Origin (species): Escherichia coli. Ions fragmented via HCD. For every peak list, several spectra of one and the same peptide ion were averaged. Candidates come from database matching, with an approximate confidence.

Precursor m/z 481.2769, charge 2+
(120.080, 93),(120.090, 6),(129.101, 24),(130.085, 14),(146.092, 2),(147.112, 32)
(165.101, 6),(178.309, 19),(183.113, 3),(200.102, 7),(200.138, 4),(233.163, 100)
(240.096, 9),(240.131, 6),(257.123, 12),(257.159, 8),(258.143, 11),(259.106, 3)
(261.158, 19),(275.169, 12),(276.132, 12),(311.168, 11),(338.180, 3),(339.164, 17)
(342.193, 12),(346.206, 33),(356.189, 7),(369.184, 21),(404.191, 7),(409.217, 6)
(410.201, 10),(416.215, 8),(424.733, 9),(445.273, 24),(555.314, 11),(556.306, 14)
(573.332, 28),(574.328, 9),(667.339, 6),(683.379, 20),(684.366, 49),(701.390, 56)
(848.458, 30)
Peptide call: LFQQVAQK, probability 99%
Theoretical neutral mass: 960.5393 Da | Intensity explained: 78% | Backbone bonds with an ion: 7 of 7 | Protein: Chaperone protein Skp (skp, P0AEU7) | Protein positions: 32-39 | Organism: Escherichia coli | Order taken from the database: none
Marked peaks:
233.163: a2
120.080: immonium F
701.390: y6
684.366: y6-17
346.206: y3
147.112: y1
848.458: y7
573.332: y5
445.273: y4
129.101: y1-18
261.158: b2
556.306: y5-17
130.085: y1-17
275.169: y2
276.132: int(FQ)
257.123: int(QQ)
258.143: y2-17
574.328: y5 iso1
424.733: y7(2+)
257.159: y2-18
416.215: y7-17(2+)
404.191: int(FQQ)
200.102: int(AQ)
356.189: int(QQV)